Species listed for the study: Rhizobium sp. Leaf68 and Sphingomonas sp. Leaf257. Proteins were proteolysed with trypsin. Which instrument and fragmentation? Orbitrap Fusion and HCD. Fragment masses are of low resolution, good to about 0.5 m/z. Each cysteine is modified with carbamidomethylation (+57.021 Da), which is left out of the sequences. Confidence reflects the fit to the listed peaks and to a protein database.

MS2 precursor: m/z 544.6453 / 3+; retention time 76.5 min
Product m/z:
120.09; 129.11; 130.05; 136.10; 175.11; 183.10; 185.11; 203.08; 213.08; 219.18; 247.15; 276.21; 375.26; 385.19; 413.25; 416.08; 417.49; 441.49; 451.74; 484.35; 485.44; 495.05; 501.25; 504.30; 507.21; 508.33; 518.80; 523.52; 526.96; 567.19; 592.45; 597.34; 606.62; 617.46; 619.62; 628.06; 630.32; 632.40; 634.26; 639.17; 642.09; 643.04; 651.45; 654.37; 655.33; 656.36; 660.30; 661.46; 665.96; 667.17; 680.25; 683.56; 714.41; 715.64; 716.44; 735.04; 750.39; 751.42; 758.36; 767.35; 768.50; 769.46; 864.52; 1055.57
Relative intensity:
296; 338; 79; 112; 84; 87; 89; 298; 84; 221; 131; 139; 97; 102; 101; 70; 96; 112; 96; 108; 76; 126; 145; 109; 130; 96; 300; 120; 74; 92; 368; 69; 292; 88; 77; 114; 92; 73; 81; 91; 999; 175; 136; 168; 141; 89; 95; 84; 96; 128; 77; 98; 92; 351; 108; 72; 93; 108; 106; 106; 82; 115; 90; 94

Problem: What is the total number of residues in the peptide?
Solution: Peptide length = 14 residues.

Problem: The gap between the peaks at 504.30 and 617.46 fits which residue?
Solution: Observed difference: 113.16. Matching residue: leucine or isoleucine (L/I). Residue mass: 113.08.

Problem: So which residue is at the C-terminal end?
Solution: Alanine (A).

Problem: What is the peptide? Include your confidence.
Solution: VFKELVERPLAM(ox)LA 99%

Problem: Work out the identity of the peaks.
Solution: immonium F = 120.09, y2-H2O = 185.11, y2 = 203.08, a2 = 219.18, b2 = 247.15, b3 = 375.26, b8++ = 501.25, b4 = 504.30, b10-H2O++ = 597.34, b10++ = 606.62, b5 = 617.46, b11++ = 642.09, b12++ = 715.64, y13++ = 767.35

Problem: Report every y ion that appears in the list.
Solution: y2 and y13.

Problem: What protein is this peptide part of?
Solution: Acetyltransferase component of pyruvate dehydrogenase complex (HKX05_07760, A0A7Y7UP57, Sphingomonas sanguinis), residues 433 to 446 (other genes whose proteins hold it: 4).

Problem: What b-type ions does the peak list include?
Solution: b2, b3, b4, b5, b8, b10, b11 and b12.